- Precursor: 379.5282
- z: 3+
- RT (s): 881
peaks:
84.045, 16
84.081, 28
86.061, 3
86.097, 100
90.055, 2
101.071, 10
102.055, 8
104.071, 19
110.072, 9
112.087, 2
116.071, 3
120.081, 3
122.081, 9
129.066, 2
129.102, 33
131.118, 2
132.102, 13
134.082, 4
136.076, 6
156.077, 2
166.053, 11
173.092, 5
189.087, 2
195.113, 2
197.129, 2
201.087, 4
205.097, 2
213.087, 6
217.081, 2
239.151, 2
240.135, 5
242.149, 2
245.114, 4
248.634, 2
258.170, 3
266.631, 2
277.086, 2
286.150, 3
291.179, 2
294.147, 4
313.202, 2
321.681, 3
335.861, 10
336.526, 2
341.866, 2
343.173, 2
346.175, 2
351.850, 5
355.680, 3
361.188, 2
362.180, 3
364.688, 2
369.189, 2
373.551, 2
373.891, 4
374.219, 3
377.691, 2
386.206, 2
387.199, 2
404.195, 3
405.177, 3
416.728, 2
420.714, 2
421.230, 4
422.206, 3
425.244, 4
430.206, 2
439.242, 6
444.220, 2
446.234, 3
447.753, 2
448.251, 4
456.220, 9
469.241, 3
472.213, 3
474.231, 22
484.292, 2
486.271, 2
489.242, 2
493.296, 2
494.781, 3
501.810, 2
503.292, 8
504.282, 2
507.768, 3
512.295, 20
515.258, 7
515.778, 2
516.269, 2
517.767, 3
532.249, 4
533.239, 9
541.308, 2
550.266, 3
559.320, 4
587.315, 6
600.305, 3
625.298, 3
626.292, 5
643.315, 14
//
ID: RETSLQQKM[+15.9949]
Confidence: firm
Formula: C45H81N15O17S
Theoretical neutral mass: 1135.5656 Da
Mass error: -2.4 ppm
Share of listed intensity explained: 43%
Cleavages seen: 7 of 8
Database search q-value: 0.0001
From protein: Coiled-coil alpha-helical rod protein 1 (CCHCR1, Q8TD31)
Order not fixed by the main ion series: R1-E2
Identified fragments:
* 84.045 = immonium E-H2O
* 84.081 = immonium K-NH3
* 86.097 = immonium L/I
* 101.071 = immonium Q
* 102.055 = immonium E
* 112.087 = immonium R-NH3
* 166.053 = y1+
* 286.150 = b2+
* 294.147 = y2+
* 369.189 = b3-H2O+
* 387.199 = b3+
* 404.195 = y3-H2O+
* 405.177 = y3-NH3+
* 422.206 = y3+
* 446.234 = a4+
* 456.220 = b4-H2O+
* 474.231 = b4+
* 486.271 = b8++
* 533.239 = y4-NH3+
* 550.266 = y4+
* 559.320 = a5+
* 587.315 = b5+

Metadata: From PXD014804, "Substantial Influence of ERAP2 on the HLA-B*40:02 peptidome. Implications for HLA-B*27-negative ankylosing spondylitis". The sample was sourced from Homo sapiens. Sample conditions: strain: HMy2.C1R transfected with HLA-B*40:02; material: B lymphoblastoid cells; extract: HLA class I-bound peptides (W6/32 immunoaffinity, acid elution). Take into account that no protease digestion was applied to these peptides. MS2 spectra: HCD, acquired on Q Exactive.